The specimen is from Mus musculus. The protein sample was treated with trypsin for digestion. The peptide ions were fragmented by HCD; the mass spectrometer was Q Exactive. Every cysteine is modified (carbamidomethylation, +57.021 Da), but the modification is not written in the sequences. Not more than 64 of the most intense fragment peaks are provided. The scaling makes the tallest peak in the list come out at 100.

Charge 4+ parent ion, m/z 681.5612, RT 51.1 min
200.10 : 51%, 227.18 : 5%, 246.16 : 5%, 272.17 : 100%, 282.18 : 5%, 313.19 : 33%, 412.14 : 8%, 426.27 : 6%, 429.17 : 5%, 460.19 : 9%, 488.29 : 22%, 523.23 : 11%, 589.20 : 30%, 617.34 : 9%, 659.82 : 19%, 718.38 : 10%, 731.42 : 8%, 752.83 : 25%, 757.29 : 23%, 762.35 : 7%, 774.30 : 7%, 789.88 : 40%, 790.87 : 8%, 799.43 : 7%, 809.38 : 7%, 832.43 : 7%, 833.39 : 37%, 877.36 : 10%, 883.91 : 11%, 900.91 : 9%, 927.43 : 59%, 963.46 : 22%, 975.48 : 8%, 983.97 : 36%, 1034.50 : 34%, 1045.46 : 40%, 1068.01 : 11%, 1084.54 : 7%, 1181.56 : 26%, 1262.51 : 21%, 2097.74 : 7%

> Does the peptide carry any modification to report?
Yes, list a diglycine remnant of ubiquitin on K21.

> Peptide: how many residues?
It has 23 residues.

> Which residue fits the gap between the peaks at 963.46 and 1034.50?
Measured gap 71.04 versus residue mass 71.04: a match to alanine (A).

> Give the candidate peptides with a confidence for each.
* ANQDCPALSTSPYHFAMNTEK(+114.04)AR (high)

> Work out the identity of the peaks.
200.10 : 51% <unassigned>, 227.18 : 5% <unassigned>, 246.16 : 5% <y2>, 272.17 : 100% <unassigned>, 282.18 : 5% <int(PAL)>, 313.19 : 33% <unassigned>, 412.14 : 8% <b4-NH3>, 426.27 : 6% <unassigned>, 429.17 : 5% <b4>, 460.19 : 9% <unassigned>, 488.29 : 22% <y3>, 523.23 : 11% <unassigned>, 589.20 : 30% <b5>, 617.34 : 9% <y4>, 659.82 : 19% <y10++>, 718.38 : 10% <y5>, 731.42 : 8% <unassigned>, 752.83 : 25% <unassigned>, 757.29 : 23% <b7>, 762.35 : 7% <unassigned>, 774.30 : 7% <unassigned>, 789.88 : 40% <y12++>, 790.87 : 8% <unassigned>, 799.43 : 7% <unassigned>, 809.38 : 7% <unassigned>, 832.43 : 7% <y6>, 833.39 : 37% <y13++>, 877.36 : 10% <unassigned>, 883.91 : 11% <y14++>, 900.91 : 9% <unassigned>, 927.43 : 59% <y15++>, 963.46 : 22% <y7>, 975.48 : 8% <unassigned>, 983.97 : 36% <y16++>, 1034.50 : 34% <y8>, 1045.46 : 40% <unassigned>, 1068.01 : 11% <y18++>, 1084.54 : 7% <unassigned>, 1181.56 : 26% <y9>, 1262.51 : 21% <unassigned>, 2097.74 : 7% <unassigned>

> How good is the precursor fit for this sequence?
Calculated m/z: 681.5630; error: -2.6 ppm.

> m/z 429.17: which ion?
The peak at m/z 429.17 is the ion b4, which here means the first 4 residues (ANQD), charge 1+.